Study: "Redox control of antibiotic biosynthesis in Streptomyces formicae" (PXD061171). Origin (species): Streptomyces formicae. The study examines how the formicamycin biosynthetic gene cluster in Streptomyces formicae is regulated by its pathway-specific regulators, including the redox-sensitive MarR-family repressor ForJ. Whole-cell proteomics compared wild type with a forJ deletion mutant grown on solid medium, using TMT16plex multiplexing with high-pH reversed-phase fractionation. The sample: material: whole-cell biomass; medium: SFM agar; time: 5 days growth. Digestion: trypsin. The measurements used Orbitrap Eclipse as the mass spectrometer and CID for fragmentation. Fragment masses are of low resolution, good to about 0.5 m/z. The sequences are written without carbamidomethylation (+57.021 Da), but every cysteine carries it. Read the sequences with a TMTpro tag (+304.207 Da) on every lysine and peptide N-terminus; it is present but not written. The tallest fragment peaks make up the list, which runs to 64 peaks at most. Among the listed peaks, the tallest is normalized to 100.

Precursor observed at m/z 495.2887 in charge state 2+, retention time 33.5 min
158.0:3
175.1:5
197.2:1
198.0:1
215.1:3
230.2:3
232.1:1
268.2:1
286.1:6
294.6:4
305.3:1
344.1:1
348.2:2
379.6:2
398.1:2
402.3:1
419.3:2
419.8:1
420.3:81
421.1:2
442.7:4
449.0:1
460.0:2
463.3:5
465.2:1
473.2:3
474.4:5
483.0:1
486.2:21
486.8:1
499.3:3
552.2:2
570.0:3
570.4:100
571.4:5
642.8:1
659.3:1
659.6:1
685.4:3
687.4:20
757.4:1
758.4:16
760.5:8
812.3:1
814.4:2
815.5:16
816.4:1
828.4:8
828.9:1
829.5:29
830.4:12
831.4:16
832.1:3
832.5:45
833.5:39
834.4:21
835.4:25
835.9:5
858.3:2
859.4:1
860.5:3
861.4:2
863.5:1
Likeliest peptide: DAPVAGR, high, 99%
Calculated mass: 988.5626 Da
Bond coverage: 5 of 6
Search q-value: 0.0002
Protein: Phosphohistidine phosphatase SixA (KY5_1713c, A0A291Q4R7)
Precursor neutral mass: 988.563 Da
Order not fixed by the main ion series: P3-V4
Fragment assignments:
- 158.0: y1-NH3
- 175.1: y1
- 215.1: y2-NH3
- 420.3: b1
- 421.1: b1 iso1
- 463.3: a2
- 473.2: b2-H2O
- 486.2: precursor-H2O^2
- 499.3: y5
- 570.4: y6
- 687.4: b4
- 758.4: b5
- 815.5: b6
- 816.4: b6 iso1